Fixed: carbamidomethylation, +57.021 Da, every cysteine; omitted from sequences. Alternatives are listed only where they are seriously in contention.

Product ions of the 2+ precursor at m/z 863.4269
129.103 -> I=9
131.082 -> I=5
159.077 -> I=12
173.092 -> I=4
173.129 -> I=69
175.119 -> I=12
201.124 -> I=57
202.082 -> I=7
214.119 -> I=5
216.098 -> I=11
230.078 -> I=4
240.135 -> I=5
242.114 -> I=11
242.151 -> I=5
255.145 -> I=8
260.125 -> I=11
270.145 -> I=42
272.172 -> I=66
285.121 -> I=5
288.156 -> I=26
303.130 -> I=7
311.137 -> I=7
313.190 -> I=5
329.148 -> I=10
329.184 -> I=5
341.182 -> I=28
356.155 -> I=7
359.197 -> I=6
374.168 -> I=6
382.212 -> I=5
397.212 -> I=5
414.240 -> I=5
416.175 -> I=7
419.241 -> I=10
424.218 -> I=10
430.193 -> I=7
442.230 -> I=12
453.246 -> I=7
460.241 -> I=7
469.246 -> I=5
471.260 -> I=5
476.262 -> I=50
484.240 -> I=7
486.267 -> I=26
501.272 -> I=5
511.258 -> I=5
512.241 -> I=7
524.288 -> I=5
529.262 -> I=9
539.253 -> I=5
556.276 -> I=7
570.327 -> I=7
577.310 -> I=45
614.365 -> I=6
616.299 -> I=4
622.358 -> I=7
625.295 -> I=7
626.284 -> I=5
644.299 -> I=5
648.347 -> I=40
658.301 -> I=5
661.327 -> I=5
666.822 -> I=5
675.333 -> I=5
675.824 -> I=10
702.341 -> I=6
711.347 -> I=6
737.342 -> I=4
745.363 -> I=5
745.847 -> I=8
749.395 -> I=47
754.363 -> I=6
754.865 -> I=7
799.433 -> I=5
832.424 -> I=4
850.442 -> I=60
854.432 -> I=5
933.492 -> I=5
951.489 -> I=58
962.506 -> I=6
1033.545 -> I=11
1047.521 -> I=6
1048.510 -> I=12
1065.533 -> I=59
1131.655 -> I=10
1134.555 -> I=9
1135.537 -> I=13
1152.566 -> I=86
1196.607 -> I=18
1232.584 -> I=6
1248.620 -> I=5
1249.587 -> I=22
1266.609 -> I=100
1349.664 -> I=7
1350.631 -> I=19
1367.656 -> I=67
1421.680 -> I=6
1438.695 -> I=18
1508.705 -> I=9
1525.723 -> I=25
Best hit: SLSATNSNTTTATGFPR, secure, 99%
PTMs: none
Chemical formula: C71H116N22O28
Mass error: +3.7 ppm
Share of listed intensity explained: 78%
Backbone bonds with an ion: 15 of 16
Measured neutral mass: 1724.839 Da
Order not shown by the fragments: S1-L2
Peak labels: 175.12: y1; 272.17: y2; 419.24: y3; 476.26: y4; 577.31: y5; 648.35: y6; 749.40: y7; 850.44: y8; 951.49: y9; 1065.53: y10; 1152.57: y11; 1266.61: y12; 1367.66: y13; 1438.70: y14; 1525.72: y15; 201.12: b2; 288.16: b3; 359.20: b4; 460.24: b5; 255.15: y2-NH3; 832.42: y8-H2O; 1047.52: y10-H2O; 1048.51: y10-NH3; 1134.56: y11-H2O; 1135.54: y11-NH3; 1249.59: y12-NH3; 625.30: y12-NH3(2+); 1350.63: y13-NH3; 675.33: y13-H2O(2+); 675.82: y13-NH3(2+); 1508.71: y15-NH3; 754.36: y15-H2O(2+); 270.15: b3-H2O; 341.18: b4-H2O; 442.23: b5-H2O; 556.28: b6-H2O; 1232.58: b13-H2O; 173.13: a2; 131.08: SA-CO internal; 159.08: SA internal; 173.09: AT internal; 202.08: NS internal; 216.10: TN internal; 242.11: SAT-H2O internal; 260.13: SAT internal; 285.12: TNS-H2O internal; 303.13: TNS internal; 374.17: SATN internal; 754.87: y15-H2O(2+)+i

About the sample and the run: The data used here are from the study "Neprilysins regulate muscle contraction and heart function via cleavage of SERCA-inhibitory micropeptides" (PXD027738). The specimen is from Drosophila melanogaster. The sample: material: third instar larvae; genotype: mef2-Gal4 > UAS-Nep4A::roGFP (muscle overexpression of GFP-tagged Nep4); treatment: bait: Nep4A::roGFP; extract: anti-GFP pull-down, on-bead tryptic digest. The protease used was trypsin. The instrument used was Q Exactive.